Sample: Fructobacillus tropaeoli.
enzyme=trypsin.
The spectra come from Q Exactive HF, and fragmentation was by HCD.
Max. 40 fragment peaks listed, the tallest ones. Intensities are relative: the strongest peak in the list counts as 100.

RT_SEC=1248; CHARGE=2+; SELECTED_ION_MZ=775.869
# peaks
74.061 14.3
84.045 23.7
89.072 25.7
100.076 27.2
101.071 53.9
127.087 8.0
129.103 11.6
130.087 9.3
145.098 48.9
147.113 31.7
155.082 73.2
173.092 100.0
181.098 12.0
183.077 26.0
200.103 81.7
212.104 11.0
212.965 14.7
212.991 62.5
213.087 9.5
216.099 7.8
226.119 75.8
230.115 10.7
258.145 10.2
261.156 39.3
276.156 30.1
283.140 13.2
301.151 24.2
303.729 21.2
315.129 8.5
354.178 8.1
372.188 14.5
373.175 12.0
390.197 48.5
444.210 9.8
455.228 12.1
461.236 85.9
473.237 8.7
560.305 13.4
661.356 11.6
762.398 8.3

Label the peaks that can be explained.
  147.113 y1
  276.156 y2
  390.197 y3
  461.236 y4
  560.305 y5
  661.356 y6
  762.398 y7
  173.092 b2
  372.188 b4
  473.237 b5
  129.103 y1-H2O
  130.087 y1-NH3
  258.145 y2-H2O
  373.175 y3-NH3
  444.210 y4-NH3
  155.082 b2-H2O
  226.119 b3-H2O
  354.178 b4-H2O
  455.228 b5-H2O
  145.098 a2
  200.103 internal-AQ
  212.104 internal-QT-H2O
  216.099 internal-TN
  230.115 internal-QT
  283.140 internal-TAQ-H2O
  301.151 internal-TAQ
  315.129 internal-ANE
  74.061 imm. T
  84.045 imm. E-H2O
  101.071 imm. Q

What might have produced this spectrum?
ATAQTNSDTTVANEK (99%)

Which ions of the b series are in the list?
b2, b4 and b5.

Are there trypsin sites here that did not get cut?
No.

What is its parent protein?
Exopolysaccharide export protein/domain GumC/Wzc1 (GumC) (R53137_KAKDMLNK_00104, A0ABN9YNG7), residues 3614 to 3628.